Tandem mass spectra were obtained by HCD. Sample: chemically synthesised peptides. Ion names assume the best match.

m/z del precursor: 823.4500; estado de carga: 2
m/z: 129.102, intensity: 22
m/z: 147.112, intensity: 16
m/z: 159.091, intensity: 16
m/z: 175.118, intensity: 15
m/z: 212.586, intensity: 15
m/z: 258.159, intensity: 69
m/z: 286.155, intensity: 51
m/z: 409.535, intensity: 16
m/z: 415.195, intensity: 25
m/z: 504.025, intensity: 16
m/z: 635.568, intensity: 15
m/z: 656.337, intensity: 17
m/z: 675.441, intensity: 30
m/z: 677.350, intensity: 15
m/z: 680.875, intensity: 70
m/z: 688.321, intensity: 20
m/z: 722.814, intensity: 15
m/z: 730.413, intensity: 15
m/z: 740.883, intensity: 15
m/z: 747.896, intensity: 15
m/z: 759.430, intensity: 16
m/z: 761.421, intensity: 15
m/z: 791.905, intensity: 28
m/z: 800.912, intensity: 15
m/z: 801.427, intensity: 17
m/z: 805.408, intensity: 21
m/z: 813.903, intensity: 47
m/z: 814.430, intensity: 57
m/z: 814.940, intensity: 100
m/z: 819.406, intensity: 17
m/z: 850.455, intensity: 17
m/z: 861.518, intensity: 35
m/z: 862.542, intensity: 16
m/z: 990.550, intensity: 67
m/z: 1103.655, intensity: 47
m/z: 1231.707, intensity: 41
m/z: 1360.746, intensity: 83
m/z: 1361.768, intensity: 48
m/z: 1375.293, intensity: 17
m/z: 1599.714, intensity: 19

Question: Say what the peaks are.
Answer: 147.11 y1, 675.44 y6, 861.52 y7, 990.55 y8, 1103.66 y9, 1231.71 y10, 1360.75 y11, 680.88 y11^2, 730.41 y12^2, 286.16 b2, 415.20 b3, 656.34 b5, 129.10 y1-18, 258.16 a2, 814.43 prec-18^2, 814.94 prec-17^2, 159.09 imm. W

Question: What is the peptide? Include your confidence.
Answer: WVEQLEWSLSKLK
Probability: 99%